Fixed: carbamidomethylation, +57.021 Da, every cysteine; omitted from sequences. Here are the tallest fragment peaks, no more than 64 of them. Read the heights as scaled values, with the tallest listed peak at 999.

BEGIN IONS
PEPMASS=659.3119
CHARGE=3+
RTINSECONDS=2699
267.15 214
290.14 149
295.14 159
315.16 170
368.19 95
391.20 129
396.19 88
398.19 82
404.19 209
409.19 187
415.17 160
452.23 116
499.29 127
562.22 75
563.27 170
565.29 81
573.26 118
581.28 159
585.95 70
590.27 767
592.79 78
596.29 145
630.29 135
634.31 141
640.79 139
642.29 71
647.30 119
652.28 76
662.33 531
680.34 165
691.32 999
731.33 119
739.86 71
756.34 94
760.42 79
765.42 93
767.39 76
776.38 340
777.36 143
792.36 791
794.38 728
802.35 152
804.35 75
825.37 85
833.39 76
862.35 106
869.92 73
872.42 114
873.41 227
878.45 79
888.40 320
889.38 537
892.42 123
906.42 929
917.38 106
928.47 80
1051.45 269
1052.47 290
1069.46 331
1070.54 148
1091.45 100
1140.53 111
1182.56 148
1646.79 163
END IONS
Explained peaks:
| m/z | ion |
|---|---|
| 267.15 | a2 |
| 290.14 | y2 |
| 295.14 | b2 |
| 404.19 | y3 |
| 409.19 | b3 |
| 563.27 | b5-H2O |
| 581.28 | b5 |
| 590.27 | y4 |
| 662.33 | b6-H2O |
| 680.34 | b6 |
| 691.32 | y5 |
| 739.86 | y12-H2O^2 |
| 776.38 | b7-H2O |
| 777.36 | b7-NH3 |
| 792.36 | y6 |
| 794.38 | b7 |
| 888.40 | y7-H2O |
| 889.38 | y7-NH3 |
| 906.42 | y7 |
| 1051.45 | y8-H2O |
| 1052.47 | y8-NH3 |
| 1069.46 | y8 |
| 1070.54 | b9 |
| 1182.56 | y9 |
Proposed peptides:
1) FFNATVNLYNTTWNDR - secure
Chemical formula: C90H126N24O27; Monoisotopic mass: 1974.9224 Da; Error: -4.3 ppm; Matched intensity: 67%; Cleavages seen: 12 of 15; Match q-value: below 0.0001; Neutral mass: 1974.914 Da; Order not fixed by the main ion series: A4-T5, D15-R16

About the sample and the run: The sample analysed here came from Flavobacterium johnsoniae. Membranes pelleted by ultracentrifugation, inner membrane solubilized with N-lauroylsarcosine; FASP trypsin digestion; nanoElute2 60 min gradient, C18 25 cm column; timsTOF Pro PASEF; PEAKS label-free quantification. The proteins were cleaved with trypsin. The data come from timsTOF Pro.